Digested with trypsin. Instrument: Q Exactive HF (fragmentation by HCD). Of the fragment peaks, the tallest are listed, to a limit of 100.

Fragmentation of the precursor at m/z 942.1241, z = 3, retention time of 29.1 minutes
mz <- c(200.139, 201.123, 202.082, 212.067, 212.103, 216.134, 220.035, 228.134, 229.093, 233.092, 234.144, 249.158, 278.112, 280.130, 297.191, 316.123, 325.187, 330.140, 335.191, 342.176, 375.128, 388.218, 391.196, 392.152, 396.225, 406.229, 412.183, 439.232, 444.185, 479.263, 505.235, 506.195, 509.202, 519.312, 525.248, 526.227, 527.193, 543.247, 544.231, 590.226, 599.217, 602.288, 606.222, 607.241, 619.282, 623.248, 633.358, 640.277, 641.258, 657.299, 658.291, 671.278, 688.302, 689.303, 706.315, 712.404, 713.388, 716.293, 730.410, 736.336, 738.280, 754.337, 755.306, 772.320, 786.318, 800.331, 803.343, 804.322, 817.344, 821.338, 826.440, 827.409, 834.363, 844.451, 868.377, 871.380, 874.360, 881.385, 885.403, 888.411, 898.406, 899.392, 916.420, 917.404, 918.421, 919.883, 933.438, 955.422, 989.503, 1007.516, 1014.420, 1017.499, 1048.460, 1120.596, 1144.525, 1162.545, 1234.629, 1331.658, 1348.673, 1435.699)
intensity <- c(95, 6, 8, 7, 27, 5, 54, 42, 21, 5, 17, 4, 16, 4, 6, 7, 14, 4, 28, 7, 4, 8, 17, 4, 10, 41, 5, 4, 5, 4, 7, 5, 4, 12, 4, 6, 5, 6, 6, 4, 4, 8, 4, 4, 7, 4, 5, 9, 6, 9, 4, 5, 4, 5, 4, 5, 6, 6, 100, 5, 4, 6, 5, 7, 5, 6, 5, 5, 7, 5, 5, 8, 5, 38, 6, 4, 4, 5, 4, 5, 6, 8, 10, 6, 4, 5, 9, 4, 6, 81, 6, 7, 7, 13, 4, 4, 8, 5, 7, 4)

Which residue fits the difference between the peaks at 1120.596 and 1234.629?
With a residue mass of 114.043, asparagine (N) matches the gap of 114.033.

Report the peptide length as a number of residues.
Number of residues: 25.

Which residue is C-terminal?
K = lysine.

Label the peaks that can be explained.
200.139 = a(2), 201.123 = internal TV, 202.082 = internal NS, 212.103 = internal NP, 216.134 = y(2)-H2O, 228.134 = b(2), 229.093 = internal NN, 234.144 = y(2), 278.112 = internal YN, 316.123 = internal NNS, 325.187 = internal PNI, 330.140 = internal NNT, 335.191 = y(3), 342.176 = internal LNN, 388.218 = y(4)-H2O, 391.196 = b(3), 392.152 = internal YNN, 396.225 = internal PNIA, 406.229 = y(4), 439.232 = internal NPNI, 444.185 = internal NNNT, 505.235 = b(4), 506.195 = internal YNNN, 519.312 = y(5), 619.282 = b(5), 633.358 = y(6), 712.404 = y(7)-H2O, 713.388 = y(7)-NH3, 716.293 = b(6)-NH3, 730.410 = y(7), 817.344 = b(7)-NH3, 826.440 = y(8)-H2O, 834.363 = b(7), 844.451 = y(8), 916.420 = b(8)-NH3, 933.438 = b(8), 989.503 = y(9)-H2O, 1007.516 = y(9), 1048.460 = b(9), 1120.596 = y(10), 1144.525 = b(10)-NH3, 1234.629 = y(11), 1331.658 = y(12)-NH3, 1348.673 = y(12), 1435.699 = y(13)

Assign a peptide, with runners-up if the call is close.
NIYNNNTVDLNNSNNIYNPNIATSK [99%]

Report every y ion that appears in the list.
y2, y3, y4, y5, y6, y7, y8, y9, y10, y11, y12 and y13.

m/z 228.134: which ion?
The ion observed at m/z 228.134 is b(2). It represents the first 2 residues (NI), charge 1+.